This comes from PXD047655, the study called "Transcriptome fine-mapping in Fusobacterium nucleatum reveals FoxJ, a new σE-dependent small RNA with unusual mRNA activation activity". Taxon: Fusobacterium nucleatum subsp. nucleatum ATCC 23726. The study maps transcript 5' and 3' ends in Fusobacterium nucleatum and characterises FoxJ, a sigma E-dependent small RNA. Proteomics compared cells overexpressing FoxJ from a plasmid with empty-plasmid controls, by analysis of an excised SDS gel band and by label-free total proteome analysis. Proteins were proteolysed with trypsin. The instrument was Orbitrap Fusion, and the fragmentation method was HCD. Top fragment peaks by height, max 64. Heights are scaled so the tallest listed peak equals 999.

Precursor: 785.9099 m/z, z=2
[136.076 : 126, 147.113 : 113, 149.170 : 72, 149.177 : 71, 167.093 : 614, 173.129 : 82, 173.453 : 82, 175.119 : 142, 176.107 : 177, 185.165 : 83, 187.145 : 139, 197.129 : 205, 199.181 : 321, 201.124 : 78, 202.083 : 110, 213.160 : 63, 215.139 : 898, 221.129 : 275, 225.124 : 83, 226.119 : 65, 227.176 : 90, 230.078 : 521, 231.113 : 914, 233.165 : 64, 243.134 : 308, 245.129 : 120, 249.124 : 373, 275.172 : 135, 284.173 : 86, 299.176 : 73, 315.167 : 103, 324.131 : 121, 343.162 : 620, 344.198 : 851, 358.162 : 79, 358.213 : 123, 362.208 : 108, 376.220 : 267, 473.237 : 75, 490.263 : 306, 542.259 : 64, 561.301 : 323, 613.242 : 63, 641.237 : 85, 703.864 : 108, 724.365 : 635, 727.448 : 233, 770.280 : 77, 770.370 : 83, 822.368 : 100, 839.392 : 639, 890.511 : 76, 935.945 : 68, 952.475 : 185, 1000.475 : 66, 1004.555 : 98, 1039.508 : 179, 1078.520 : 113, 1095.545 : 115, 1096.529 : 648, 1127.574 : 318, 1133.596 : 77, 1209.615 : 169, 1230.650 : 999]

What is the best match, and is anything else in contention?
FTLIGSINYADTGAK
Probability correct: 0.99

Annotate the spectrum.
136.076 is immonium Y | 147.113 is y1 | 201.124 is y2-NH3 | 221.129 is a2 | 231.113 is b2-H2O | 249.124 is b2 | 275.172 is y3 | 315.167 is internal SIN | 344.198 is b3-H2O | 358.213 is y4-H2O | 362.208 is b3 | 376.220 is y4 | 473.237 is y5-H2O | 703.864 is y14-NH3^2 | 822.368 is y8-NH3 | 839.392 is y8 | 952.475 is y9 | 1039.508 is y10 | 1078.520 is y11-H2O | 1096.529 is y11 | 1209.615 is y12
Apparently also in the isolation window: NDIVPFIIDEEHK, 2+, precursor 784.90. Ions: 230.078 is b2 | 284.173 is y2 | 343.162 is b3 | 542.259 is y4 | 770.370 is y6 | 1127.574 is y9